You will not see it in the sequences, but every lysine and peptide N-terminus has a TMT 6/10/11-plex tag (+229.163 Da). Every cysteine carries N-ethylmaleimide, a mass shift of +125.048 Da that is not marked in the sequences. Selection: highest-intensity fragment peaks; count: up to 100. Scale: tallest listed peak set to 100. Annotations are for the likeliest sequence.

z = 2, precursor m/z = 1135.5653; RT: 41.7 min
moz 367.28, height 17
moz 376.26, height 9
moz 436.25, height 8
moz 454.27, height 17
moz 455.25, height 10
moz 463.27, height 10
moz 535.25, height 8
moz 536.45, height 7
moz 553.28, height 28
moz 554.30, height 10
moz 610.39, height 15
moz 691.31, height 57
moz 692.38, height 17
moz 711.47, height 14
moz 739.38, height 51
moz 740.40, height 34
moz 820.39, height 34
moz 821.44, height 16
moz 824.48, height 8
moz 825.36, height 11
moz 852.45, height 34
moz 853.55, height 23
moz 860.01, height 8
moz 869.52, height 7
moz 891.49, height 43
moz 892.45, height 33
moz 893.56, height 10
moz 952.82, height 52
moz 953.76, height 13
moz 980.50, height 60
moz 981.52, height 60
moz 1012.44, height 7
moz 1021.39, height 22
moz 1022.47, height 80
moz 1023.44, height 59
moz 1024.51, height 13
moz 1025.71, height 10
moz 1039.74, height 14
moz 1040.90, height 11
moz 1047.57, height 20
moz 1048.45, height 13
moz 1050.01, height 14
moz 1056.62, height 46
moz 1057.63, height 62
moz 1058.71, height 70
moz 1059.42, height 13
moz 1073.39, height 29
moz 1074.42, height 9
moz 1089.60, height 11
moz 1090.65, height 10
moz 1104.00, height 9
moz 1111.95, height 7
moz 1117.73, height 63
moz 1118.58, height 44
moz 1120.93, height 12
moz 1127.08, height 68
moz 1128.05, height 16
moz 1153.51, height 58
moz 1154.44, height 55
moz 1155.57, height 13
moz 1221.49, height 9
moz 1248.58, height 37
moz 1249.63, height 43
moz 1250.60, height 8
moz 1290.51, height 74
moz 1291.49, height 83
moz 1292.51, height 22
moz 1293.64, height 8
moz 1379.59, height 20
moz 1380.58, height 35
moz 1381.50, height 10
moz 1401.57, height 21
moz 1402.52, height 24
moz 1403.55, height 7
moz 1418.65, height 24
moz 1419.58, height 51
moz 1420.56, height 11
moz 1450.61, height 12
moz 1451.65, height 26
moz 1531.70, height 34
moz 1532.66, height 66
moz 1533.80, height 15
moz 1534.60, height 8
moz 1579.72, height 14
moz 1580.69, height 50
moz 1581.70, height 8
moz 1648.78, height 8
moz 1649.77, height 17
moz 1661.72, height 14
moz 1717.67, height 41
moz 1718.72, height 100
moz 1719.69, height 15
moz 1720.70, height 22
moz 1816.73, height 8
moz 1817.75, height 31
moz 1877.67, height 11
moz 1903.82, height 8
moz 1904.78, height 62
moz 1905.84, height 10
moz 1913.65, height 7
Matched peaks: 376.26 = y(1)+ +K; 463.27 = y(2)+ +S; 691.31 = y(3)+ +C; 820.39 = y(4)+ +E; 891.49 = y(5)+ +A; 1022.47 = y(6)+ +M; 1153.51 = y(7)+ +M; 1290.51 = y(8)+ +H; 1418.65 = y(9)+ +Q; 1531.70 = y(10)+ +L; 1717.67 = y(12)+ +GE; 1816.73 = y(13)+ +V; 1903.82 = y(14)+ +S; 367.28 = b(1)+ +H; 454.27 = b(2)+ +S; 553.28 = b(3)+ +V; 610.39 = b(4)+ +G; 739.38 = b(5)+ +E; 852.45 = b(6)+ +L; 980.50 = b(7)+ +Q; 1248.58 = b(9)+ +HM; 1379.59 = b(10)+ +M; 1450.61 = b(11)+ +A; 1579.72 = b(12)+ +E; 1401.57 = y(9)-NH3+; 436.25 = b(2)-H2O+; 535.25 = b(3)-H2O+; 711.47 = a(5)+; 824.48 = a(6)+; 1089.60 = a(8)+; 554.30 = b(3)+ isotope; 692.38 = y(3)+ isotope; 821.44 = y(4)+ isotope; 853.55 = b(6)+ isotope; 1023.44 = y(6)+ isotope; 1402.52 = y(9)-NH3+ isotope
Proposed peptide: HSVGELQHMMAECSK
P(correct): 0.99
Modified residues: only the fixed ones
Chemical formula: C90[13C]8H158N24[15N]2O29S3
Calculated monoisotopic mass: 2269.1059 Da
Protein: Carnitine O-palmitoyltransferase 2, mitochondrial (Cpt2, P52825)
Protein positions: 523-537
Precursor neutral mass: 2269.116 Da
Order taken from the database: none

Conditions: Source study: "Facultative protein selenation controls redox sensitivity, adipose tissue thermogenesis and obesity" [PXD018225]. organism=Mus musculus. Protease used: trypsin. Fragmentation was carried out by CID, with LTQ Orbitrap Velos as the instrument. Fragment masses are of low resolution, good to about 0.5 m/z.